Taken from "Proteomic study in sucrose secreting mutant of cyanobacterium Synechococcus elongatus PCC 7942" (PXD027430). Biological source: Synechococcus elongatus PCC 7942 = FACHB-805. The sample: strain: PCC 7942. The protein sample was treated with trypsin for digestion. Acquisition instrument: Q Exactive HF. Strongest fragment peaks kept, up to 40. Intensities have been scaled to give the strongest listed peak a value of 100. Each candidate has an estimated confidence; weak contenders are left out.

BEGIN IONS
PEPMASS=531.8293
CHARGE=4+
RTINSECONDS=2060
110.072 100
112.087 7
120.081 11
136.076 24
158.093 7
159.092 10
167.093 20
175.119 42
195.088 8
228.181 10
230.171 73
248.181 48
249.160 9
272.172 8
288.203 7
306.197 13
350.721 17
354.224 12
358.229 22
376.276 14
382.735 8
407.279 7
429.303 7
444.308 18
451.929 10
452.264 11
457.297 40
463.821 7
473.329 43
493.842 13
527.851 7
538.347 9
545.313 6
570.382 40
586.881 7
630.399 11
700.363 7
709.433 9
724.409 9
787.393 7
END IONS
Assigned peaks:
m/z 376.28: y1 +K[+229.1629]
m/z 473.33: y2 +P
m/z 444.31: y4 2+ +GK[+229.1629]
m/z 493.84: y5 2+ +V
m/z 586.88: y6 2+ +W
m/z 630.40: y7 2+ +S
m/z 709.43: y9 2+ +GT
m/z 358.23: b1 +[+229.1629]-Q
m/z 457.30: b2 +V
m/z 570.38: b3 +I
m/z 354.22: b4 2+ +H
m/z 382.74: b5 2+ +G
m/z 407.28: y3-NH3 2+
m/z 429.30: a2
m/z 167.09: internal HG-CO
m/z 195.09: internal HG
m/z 110.07: imm. H
m/z 159.09: imm. W
m/z 230.17: cleaved tag
Peptide: [+229.1629]-QVIHGTSWVGK[+229.1629]PK[+229.1629]
Posterior probability: 0.99
Alternative assignments: none
PTMs: a TMT 6/10/11-plex tag on the N-terminus, a TMT 6/10/11-plex tag on K11 and a TMT 6/10/11-plex tag on K13
Elemental formula: C90[13C]12H165N22[15N]3O23
Calculated mass: 2123.2824 Da
Precursor error: +2.7 ppm
Bonds covered: 11 of 12
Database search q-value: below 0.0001
Neutral mass: 2123.288 Da
Order taken from the database: G10-K11